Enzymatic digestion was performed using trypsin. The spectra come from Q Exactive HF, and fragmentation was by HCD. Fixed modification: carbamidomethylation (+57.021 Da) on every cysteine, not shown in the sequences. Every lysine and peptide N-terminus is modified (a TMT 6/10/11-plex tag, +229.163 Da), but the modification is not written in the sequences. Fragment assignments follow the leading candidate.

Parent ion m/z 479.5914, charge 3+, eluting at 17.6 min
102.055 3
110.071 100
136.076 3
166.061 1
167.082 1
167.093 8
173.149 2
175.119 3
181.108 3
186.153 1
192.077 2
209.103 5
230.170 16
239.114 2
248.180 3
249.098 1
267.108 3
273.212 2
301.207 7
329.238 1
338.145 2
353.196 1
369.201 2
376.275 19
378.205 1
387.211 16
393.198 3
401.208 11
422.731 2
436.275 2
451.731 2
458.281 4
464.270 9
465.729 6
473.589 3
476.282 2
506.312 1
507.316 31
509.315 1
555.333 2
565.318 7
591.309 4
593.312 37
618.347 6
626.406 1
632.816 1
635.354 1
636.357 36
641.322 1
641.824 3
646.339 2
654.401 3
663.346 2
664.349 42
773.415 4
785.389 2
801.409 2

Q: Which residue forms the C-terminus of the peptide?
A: It is lysine (K).

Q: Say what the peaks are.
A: imm. H 110.071 | b4 664.349 | b3 593.312 | y3 636.357 | y2 507.316 | y1 376.275 | cleaved tag 230.170 | y4++ 387.211 | b5++ 401.208 | b2 464.270 | b1 301.207 | a3 565.318 | b6++ 465.729 | y3-H2O 618.347 | int AH 209.103 | y4 773.415 | int HE 267.108 | imm. E 102.055 | imm. Y 136.076 | int AH-CO 181.108 | p-H2O+++ 473.589 | int HE-CO 239.114 | a2 436.275 | y5++ 422.731 | a1 273.212 | b4-H2O 646.339 | int EAH 338.145 | b5 801.409 | int HE-H2O 249.098 | y4-H2O++ 378.205

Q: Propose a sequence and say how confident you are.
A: AYEAHEMK - 0.99

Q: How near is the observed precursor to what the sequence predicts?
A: The mass error is -0.8 ppm, as the calculated m/z is 479.5918.

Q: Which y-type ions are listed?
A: y1, y2, y3, y4 and y5.

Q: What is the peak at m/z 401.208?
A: The peak at m/z 401.208 belongs to b5++, i.e. the first 5 residues (AYEAH), charge 2+.